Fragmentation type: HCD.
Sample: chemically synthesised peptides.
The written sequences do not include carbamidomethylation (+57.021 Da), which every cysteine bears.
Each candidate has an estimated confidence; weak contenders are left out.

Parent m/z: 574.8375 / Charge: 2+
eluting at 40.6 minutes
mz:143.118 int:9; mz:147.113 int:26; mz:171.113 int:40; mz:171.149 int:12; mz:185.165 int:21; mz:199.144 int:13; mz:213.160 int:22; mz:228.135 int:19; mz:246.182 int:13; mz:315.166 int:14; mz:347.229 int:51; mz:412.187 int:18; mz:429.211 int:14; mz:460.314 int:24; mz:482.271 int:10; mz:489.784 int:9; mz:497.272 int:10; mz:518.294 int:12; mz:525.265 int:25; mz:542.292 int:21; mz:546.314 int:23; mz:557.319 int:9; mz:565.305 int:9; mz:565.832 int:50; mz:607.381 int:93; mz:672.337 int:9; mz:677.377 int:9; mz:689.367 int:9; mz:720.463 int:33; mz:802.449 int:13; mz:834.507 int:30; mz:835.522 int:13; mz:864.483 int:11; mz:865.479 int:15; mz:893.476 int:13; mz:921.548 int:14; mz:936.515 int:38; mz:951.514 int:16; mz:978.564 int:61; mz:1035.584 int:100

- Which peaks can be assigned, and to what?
  147.113 (y1 +K) | 246.182 (y2 +V) | 347.229 (y3 +T) | 460.314 (y4 +I) | 607.381 (y5 +F) | 720.463 (y6 +I) | 834.507 (y7 +N) | 921.548 (y8 +S) | 978.564 (y9 +G) | 489.784 (y9^2) | 1035.584 (y10 +G) | 518.294 (y10^2) | 171.113 (b2 +LG) | 228.135 (b3 +G) | 315.166 (b4 +S) | 429.211 (b5 +N) | 542.292 (b6 +I) | 689.367 (b7 +F) | 802.449 (b8 +I) | 412.187 (b5-NH3) | 525.265 (b6-NH3) | 672.337 (b7-NH3) | 143.118 (a2) | 565.832 (p-H2O^2)

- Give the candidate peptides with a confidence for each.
  LGGSNIFITVK
Chance of being right: 0.99

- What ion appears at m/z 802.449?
  mz=802.449; ion=b8; description=the first 8 residues (LGGSNIFI), charge 1+

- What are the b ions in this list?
  b2, b3, b4, b5, b6, b7 and b8.

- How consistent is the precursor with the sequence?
  The theoretical m/z is 574.8373, which gives an error of +0.3 ppm.

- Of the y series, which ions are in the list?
  y1, y2, y3, y4, y5, y6, y7, y8, y9 and y10.